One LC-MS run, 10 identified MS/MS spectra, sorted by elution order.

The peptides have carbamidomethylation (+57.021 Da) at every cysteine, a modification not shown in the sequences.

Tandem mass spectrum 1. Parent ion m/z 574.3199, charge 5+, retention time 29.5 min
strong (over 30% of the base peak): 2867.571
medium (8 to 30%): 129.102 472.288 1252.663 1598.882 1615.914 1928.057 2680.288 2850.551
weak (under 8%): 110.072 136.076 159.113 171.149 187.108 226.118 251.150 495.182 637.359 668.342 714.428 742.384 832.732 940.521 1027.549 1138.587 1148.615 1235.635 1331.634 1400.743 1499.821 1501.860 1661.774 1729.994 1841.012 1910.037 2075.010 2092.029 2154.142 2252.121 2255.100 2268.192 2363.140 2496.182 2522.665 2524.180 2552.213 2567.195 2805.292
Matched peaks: 2867.571 [parent] | 1252.663 [y11] | 1615.914 [b13] | 472.288 [y4] | 1598.882 [b13-NH3] | 1928.057 [b16] | 1501.860 [b12] | 2154.142 [b18] | 1027.549 [y9] | 1841.012 [b15] | 940.521 [y8] | 714.428 [y6] | 1910.037 [b16-H2O] | 1138.587 [y10-NH3] | 2268.192 [b19] | 171.149 [a2] | 1235.635 [y11-NH3]
Sequence: VVFIRMRKDKVENPQSPENKPLRS, probability 90%
Neutral mass: 2866.563 Da

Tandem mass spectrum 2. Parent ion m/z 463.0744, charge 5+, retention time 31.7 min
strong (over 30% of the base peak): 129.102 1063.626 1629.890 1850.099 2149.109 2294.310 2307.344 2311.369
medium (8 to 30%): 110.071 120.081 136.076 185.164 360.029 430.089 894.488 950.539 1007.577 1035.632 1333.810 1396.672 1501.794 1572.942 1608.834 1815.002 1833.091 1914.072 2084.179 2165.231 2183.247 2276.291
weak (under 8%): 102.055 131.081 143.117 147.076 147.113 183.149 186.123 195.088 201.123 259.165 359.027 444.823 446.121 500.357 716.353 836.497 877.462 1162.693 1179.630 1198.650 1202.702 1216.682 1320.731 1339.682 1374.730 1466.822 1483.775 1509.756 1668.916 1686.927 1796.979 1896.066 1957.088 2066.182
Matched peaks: 129.102 [y1-H2O] | 1629.890 [y14] | 2183.247 [y20] | 1815.002 [y16] | 136.076 [immonium Y] | 2165.231 [b20] | 1914.072 [y17] | 2084.179 [y19] | 1896.066 [y17-H2O] | 147.113 [y1] | 1796.979 [y16-H2O] | 1466.822 [y13] | 2066.182 [b19]
Sequence: KVGIVGKYGTRYGASLRKMVK, probability 90%
Neutral mass: 2310.336 Da

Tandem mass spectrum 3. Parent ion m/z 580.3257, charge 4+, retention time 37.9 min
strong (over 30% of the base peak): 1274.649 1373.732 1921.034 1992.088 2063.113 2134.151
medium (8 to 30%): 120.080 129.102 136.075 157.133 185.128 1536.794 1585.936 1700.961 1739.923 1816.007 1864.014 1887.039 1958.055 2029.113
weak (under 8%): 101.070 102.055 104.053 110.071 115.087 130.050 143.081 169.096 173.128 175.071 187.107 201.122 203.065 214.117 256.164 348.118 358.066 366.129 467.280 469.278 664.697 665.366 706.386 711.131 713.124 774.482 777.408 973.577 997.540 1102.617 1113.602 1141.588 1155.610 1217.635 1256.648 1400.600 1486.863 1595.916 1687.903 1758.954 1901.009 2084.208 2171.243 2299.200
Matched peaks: 2134.151 [y20] | 1992.088 [y18] | 1921.034 [y17] | 2063.113 [y19] | 157.133 [a2] | 136.075 [immonium Y] | 185.128 [b2] | 1700.961 [y15] | 1864.014 [y16] | 1585.936 [y14] | 1486.863 [y13] | 143.081 [internal AA] | 115.087 [internal AA-CO] | 256.164 [b3] | 664.697 [y18^3] | 102.055 [immonium E] | 214.117 [internal AAA]
Sequence: ALAAAGYDVEKNNSRIKLGLKS, probability 90%
Neutral mass: 2317.274 Da

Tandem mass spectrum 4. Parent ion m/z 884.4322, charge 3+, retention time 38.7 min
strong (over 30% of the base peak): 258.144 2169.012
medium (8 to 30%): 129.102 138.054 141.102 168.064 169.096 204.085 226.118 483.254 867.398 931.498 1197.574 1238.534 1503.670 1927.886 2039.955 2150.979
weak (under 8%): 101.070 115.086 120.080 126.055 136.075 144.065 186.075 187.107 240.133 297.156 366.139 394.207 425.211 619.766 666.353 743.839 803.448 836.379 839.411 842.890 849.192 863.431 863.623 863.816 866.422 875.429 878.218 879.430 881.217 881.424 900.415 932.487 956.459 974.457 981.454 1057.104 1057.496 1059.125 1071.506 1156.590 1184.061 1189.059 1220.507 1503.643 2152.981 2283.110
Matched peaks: 2169.012 [b19] | 258.144 [y3] | 1927.886 [b17] | 1503.670 [b13] | 2150.979 [b19-H2O] | 226.118 [internal QP] | 169.096 [internal PA] | 483.254 [y5] | 1197.574 [b21^2] | 1238.534 [b10] | 141.102 [internal PA-CO] | 867.398 [b7] | 666.353 [internal PAQQLQ] | 101.070 [immonium Q] | 836.379 [b15^2] | 900.415 [b16^2] | 394.207 [internal PQPA] | 1220.507 [b10-H2O] | 1189.059 [b21-NH3^2] | 619.766 [b10^2] | 981.454 [b8] | 743.839 [b13-NH3^2] | 240.133 [y3-H2O] | 297.156 [internal PAQ] | 425.211 [internal PAQQ]
Sequence: EEDLSHRNQEPPAPAQQLQPQPAA, probability 90%
Neutral mass: 2650.275 Da

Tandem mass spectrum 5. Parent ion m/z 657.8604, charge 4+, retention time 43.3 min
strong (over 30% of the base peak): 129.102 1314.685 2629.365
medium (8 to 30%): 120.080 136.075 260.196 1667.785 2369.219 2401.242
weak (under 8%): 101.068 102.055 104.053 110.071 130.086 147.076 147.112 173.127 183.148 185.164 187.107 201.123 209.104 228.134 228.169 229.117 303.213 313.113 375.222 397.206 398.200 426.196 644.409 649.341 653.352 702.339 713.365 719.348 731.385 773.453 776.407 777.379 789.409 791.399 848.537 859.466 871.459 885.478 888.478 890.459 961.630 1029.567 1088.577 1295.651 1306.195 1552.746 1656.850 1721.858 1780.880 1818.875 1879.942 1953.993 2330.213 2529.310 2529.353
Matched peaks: 129.102 [y1-H2O] | 2401.242 [y21] | 2369.219 [b21] | 260.196 [y2] | 120.080 [immonium F] | 1667.785 [y14] | 2529.353 [y22] | 147.112 [y1] | 110.071 [immonium H] | 1552.746 [y13] | 1780.880 [y15] | 2330.213 [y20] | 130.086 [y1-NH3] | 102.055 [immonium E] | 1879.942 [y16] | 791.399 [b14-H2O^2] | 653.352 [parent-H2O^4] | 228.169 [b2] | 961.630 [b9] | 1656.850 [b15] | 731.385 [y6] | 848.537 [b8] | 885.478 [b16^2] | 1088.577 [y19-NH3^2] | 375.222 [y3]
Sequence: VKAHGKKVLDSFCEGLKQLDDLK, probability 99%
Neutral mass: 2627.412 Da

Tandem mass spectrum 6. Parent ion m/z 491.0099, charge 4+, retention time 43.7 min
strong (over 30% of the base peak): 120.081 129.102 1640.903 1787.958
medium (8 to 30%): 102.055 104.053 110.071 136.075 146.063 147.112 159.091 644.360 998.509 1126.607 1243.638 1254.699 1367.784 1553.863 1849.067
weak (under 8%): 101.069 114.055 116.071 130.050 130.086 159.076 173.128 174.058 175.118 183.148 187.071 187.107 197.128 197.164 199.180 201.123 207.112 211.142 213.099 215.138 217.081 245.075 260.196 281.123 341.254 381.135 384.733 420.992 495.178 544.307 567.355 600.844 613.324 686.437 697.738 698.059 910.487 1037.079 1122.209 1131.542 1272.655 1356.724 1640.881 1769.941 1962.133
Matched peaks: 1787.958 [y16] | 1640.903 [y15] | 120.081 [immonium F] | 1367.784 [y13] | 1553.863 [y14] | 104.053 [immonium M] | 1254.699 [y12] | 146.063 [a1] | 102.055 [immonium E] | 1126.607 [y11] | 159.091 [immonium W] | 998.509 [y10] | 1769.941 [y16-H2O] | 101.069 [immonium Q] | 174.058 [b1]
Sequence: (ac)-MFSWLKKGGARGQRPEA, probability 90%
Neutral mass: 1960.010 Da

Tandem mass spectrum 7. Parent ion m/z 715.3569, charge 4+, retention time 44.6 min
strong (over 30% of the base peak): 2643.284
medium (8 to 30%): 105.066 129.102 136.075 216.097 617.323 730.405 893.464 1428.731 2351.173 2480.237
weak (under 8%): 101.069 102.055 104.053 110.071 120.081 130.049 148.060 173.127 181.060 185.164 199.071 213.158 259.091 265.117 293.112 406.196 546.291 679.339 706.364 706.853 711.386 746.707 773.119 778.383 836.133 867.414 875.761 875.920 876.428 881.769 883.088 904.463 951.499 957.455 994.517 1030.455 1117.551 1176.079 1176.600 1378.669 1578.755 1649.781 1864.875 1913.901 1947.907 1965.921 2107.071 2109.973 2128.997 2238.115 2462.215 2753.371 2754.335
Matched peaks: 2643.284 [y22] | 216.097 [b2] | 617.323 [y5] | 730.405 [y6] | 136.075 [immonium Y] | 2480.237 [y21] | 2351.173 [y20] | 893.464 [y7] | 1965.921 [b17] | 2128.997 [b18] | 2107.071 [y18] | 2238.115 [y19] | 2462.215 [y21-H2O] | 293.112 [internal YE] | 2754.335 [y23-NH3] | 1864.875 [b16] | 1947.907 [b17-H2O] | 2753.371 [y23-H2O] | 199.071 [b2-NH3] | 994.517 [y8] | 148.060 [y1] | 265.117 [internal TY] | 546.291 [y4] | 102.055 [immonium E] | 881.769 [y22^3] | 130.049 [y1-H2O] | 104.053 [immonium M] | 259.091 [y2-H2O] | 101.069 [immonium Q] | 406.196 [internal YEI] | 746.707 [y19^3]
Sequence: SQYEIMAEKNRKDAEATYLARIEE, probability 99%
Neutral mass: 2857.398 Da

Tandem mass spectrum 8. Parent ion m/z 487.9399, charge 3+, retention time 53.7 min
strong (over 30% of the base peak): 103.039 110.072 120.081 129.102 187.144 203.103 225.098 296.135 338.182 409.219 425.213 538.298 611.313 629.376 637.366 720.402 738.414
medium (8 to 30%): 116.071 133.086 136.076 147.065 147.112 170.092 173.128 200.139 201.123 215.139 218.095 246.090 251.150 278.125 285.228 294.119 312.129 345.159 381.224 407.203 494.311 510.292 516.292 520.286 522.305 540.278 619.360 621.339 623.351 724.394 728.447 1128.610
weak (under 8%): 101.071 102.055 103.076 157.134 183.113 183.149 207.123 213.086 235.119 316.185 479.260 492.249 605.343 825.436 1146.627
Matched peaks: 538.298 [b5] | 409.219 [internal LASH] | 296.135 [internal ASH] | 720.402 [b7-H2O] | 110.072 [immonium H] | 225.098 [b2] | 203.103 [y2] | 637.366 [b6] | 338.182 [internal HSL] | 611.313 [y6] | 425.213 [b4] | 738.414 [b7] | 407.203 [b4-H2O] | 312.129 [b3] | 1128.610 [b11-H2O] | 520.286 [b5-H2O] | 619.360 [y12^2] | 510.292 [y10-H2O^2] | 540.278 [y5] | 724.394 [y7] | 278.125 [internal ASH-H2O] | 294.119 [b3-H2O] | 1146.627 [b11] | 316.185 [y3]
Sequence: SHSLLVTLASHLPS, probability 99%
Neutral mass: 1460.798 Da

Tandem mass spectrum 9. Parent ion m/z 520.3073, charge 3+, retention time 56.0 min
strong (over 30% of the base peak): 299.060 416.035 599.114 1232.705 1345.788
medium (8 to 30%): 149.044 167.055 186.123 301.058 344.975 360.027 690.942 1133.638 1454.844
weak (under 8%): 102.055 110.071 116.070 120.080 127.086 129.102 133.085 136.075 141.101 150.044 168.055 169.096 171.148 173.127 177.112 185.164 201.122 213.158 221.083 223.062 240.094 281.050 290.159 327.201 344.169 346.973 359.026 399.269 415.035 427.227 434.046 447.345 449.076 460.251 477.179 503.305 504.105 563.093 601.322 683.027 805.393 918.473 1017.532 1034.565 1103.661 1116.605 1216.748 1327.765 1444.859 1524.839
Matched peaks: 1345.788 [y12] | 1232.705 [y11] | 186.123 [a2] | 1133.638 [y10] | 120.080 [immonium F] | 1444.859 [y13] | 1034.565 [y9] | 805.393 [y7-NH3] | 327.201 [b3] | 918.473 [y8-NH3] | 1116.605 [y10-NH3] | 102.055 [immonium E]
Sequence: NVLVVVLARRFGSE, probability 90%
Neutral mass: 1557.900 Da

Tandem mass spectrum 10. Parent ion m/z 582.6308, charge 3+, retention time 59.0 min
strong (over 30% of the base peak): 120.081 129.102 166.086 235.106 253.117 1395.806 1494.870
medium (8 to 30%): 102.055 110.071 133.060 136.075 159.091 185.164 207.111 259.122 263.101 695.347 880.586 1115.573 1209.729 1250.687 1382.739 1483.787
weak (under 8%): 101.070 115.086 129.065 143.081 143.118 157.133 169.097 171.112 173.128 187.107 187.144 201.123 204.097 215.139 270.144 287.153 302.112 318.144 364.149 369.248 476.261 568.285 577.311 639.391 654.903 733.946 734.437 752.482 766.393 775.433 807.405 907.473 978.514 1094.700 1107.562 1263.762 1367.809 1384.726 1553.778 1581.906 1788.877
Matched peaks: 120.081 [immonium F] | 235.106 [a2] | 110.071 [immonium H] | 1382.739 [y13] | 263.101 [b2] | 1483.787 [y14] | 1115.573 [y10] | 133.060 [y1] | 907.473 [y8] | 364.149 [b3] | 204.097 [y2] | 807.405 [b15^2] | 476.261 [internal PAVHA] | 978.514 [y9] | 270.144 [internal TPA]
Sequence: DFTPAVHASLDKFLAN, probability 90%
Neutral mass: 1744.871 Da

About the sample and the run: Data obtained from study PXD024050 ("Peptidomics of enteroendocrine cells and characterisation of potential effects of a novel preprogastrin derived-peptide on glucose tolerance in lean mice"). Species sampled: Mus musculus. The peptides were not produced by a protease digestion step. Instrument of acquisition: Q Exactive.